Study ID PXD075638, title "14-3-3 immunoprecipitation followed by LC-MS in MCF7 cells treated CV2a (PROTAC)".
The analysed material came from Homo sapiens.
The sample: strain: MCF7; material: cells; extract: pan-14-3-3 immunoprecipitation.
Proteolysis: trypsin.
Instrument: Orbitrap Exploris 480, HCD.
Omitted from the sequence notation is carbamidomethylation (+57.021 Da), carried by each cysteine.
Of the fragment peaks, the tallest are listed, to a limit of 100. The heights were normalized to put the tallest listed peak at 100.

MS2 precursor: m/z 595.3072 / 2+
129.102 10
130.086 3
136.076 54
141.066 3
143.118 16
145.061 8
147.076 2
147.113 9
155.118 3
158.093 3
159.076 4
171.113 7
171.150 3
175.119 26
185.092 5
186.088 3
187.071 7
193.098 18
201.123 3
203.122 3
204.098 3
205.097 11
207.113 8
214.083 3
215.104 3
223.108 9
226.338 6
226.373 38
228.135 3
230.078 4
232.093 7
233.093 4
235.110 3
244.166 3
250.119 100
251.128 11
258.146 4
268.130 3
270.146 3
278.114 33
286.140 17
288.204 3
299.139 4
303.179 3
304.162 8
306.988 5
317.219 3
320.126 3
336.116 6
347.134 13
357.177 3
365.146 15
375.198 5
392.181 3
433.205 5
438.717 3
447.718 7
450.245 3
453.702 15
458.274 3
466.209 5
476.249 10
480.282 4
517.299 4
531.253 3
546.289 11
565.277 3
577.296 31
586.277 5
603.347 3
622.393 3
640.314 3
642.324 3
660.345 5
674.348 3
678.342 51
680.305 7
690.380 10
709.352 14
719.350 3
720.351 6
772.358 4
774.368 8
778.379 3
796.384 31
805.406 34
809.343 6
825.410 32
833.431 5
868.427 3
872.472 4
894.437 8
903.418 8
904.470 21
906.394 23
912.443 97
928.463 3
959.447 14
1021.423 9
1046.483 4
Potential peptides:
- ADVVDSETVVR	strong, 90%
Formula: C49H84N14O20 | Monoisotopic mass: 1188.5986 Da | Precursor mass error: +1.0 ppm | Explained intensity: 12% | Bond coverage: 6 of 10 | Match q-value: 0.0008 | From protein: Epithelial splicing regulatory protein 2 (ESRP2, Q9H6T0) | Residues whose order the peaks leave open: A1-D2, E7-V10
Assignments:
158.093 y1-NH3
159.076 a2
175.119 y1
187.071 b2
258.146 a3
268.130 b3-H2O
286.140 b3
603.347 y5
690.380 y6
805.406 y7
904.470 y8
Looks chimeric with: SGSYSYLEER [z=2] - b2 145.061, b3 232.093, y2 304.162, y3 433.205, y4 546.289, y5 709.352, y6 796.384, y7 959.447, y8 1046.483